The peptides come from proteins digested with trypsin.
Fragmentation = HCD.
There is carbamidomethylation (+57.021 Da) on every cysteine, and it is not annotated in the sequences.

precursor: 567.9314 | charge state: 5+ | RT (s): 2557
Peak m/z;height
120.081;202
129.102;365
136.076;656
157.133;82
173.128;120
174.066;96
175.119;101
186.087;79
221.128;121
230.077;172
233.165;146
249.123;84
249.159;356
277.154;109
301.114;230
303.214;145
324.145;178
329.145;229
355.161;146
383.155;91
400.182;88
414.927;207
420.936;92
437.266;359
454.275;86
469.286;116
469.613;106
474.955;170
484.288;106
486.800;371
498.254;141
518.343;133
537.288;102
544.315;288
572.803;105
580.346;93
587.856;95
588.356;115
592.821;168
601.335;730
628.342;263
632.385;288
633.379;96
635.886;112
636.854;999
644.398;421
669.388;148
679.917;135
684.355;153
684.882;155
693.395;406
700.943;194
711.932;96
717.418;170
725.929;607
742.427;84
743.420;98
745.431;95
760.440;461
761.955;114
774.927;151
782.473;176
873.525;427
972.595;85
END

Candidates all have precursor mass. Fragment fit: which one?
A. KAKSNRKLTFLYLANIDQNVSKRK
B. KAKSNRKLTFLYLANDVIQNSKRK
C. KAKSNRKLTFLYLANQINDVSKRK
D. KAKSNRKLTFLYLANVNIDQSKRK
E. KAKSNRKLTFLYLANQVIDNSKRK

B; KAKSNRKLTFLYLANDVIQNSKRK.

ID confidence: almost certain, 99%
Peak annotations:
120.081	imm. F
129.102	y1-H2O
136.076	imm. Y
186.087	internal AN
221.128	internal TF-CO
230.077	internal ND
249.123	internal TF
249.159	internal LY-CO
277.154	internal LY
301.114	internal AND
303.214	y2
329.145	internal NDV
400.182	internal ANDV
437.266	y7++
484.288	b12+++
486.800	y8++
518.343	y4
544.315	y9++
587.856	b10++
588.356	b10++ 13C
592.821	y10-NH3++
601.335	y10++
628.342	y11-NH3++
632.385	y5
635.886	b11-NH3++
636.854	y11++
644.398	b11++
684.882	y12-NH3++
693.395	y12++
717.418	b12-NH3++
725.929	b12++
742.427	y6-H2O
743.420	y6-NH3
760.440	y6
774.927	y13++
782.473	b13++
873.525	y7
972.595	y8